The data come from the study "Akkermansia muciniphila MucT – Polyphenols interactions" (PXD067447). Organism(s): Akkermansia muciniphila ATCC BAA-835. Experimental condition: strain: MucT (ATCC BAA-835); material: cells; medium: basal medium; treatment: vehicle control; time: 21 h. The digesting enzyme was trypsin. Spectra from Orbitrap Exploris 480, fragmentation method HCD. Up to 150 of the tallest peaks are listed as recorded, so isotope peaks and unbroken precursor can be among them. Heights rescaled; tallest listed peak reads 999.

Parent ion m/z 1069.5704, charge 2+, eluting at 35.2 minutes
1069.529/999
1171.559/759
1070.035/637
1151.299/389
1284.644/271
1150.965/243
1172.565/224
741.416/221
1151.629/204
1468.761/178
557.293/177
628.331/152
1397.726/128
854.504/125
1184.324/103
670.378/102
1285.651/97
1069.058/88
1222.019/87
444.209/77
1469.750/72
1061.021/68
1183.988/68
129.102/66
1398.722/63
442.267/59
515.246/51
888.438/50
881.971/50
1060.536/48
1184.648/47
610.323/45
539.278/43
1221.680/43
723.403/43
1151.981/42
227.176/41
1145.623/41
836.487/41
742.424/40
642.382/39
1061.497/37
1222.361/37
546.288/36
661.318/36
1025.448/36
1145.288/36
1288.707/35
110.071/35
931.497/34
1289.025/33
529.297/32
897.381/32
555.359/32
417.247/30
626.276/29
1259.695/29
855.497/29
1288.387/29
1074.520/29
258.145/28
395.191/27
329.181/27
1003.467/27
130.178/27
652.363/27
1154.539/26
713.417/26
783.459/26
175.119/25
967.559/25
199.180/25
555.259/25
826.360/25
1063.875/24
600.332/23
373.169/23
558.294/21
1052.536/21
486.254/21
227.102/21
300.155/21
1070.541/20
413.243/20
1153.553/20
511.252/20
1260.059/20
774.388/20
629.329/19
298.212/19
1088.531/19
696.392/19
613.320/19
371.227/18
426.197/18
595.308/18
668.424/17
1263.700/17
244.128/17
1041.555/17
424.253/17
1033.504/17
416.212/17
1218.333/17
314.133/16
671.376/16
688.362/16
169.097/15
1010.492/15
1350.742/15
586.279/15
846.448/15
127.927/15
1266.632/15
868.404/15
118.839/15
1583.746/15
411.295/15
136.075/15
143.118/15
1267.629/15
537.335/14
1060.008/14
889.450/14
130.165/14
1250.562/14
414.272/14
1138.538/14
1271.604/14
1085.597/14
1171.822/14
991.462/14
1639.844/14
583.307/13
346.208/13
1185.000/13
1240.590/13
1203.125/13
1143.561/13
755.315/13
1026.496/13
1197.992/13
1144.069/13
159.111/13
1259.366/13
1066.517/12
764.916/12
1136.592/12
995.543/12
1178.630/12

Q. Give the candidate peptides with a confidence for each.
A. ILADSGIAIIPADNLDEAAQK (prob. 99%)

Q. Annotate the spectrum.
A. 1171.56: y11, 1284.64: y12, 1172.57: y11 isotope, 741.42: b8, 1468.76: y14, 557.29: b6, 1397.73: y13, 854.50: b9, 670.38: b7, 1285.65: y12 isotope, 129.10: y1-H2O, 1398.72: y13 isotope, 888.44: y8, 539.28: b6-H2O, 723.40: b8-H2O, 227.18: b2, 836.49: b9-H2O, 742.42: b8 isotope, 642.38: a7, 546.29: y5, 661.32: y6, 529.30: a6, 417.25: y4, 626.28: internal PADNLD, 1074.52: y10, 258.15: y2-NH3, 329.18: y3-NH3, 1003.47: y9, 652.36: b7-H2O, 1154.54: y11-NH3, 713.42: a8, 199.18: a2, 373.17: internal DSGI, 558.29: b6 isotope, 300.16: internal LAD, 413.24: b4, 1153.55: y11-H2O, 511.25: internal PADNL, 774.39: y7, 298.21: b3, 671.38: b7 isotope, 169.10: internal PA, 586.28: y11^2+, 1266.63: y12-H2O, 411.30: internal IAII, 1267.63: y12-H2O isotope, 346.21: y3

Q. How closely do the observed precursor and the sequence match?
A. From the calculated m/z, 1069.5706, an error of -0.2 ppm follows.

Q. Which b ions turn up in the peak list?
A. b2, b3, b4, b6, b7, b8 and b9.

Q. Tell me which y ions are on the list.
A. y3, y4, y5, y6, y7, y8, y9, y10, y11, y12, y13 and y14.